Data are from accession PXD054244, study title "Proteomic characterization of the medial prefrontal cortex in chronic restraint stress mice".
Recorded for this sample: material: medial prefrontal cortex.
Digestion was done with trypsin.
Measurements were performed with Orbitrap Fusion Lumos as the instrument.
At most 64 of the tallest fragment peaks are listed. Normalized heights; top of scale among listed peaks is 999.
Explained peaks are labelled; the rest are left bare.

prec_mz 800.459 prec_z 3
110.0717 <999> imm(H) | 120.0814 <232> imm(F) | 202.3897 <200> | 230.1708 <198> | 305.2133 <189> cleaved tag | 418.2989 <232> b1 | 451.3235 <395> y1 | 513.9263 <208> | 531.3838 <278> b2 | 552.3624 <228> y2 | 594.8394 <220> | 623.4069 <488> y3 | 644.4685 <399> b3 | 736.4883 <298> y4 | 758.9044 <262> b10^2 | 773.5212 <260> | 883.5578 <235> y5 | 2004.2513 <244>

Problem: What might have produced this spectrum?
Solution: [TMTpro]-LLLESQEFDHFLATK[TMTpro]
Certainty: 0.99

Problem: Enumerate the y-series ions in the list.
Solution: y1, y2, y3, y4 and y5.

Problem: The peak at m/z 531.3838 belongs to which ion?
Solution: Ion b2 is the peak at m/z 531.3838: the first 2 residues (LL), charge 1+.

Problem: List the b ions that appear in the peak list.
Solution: b1, b2, b3 and b10.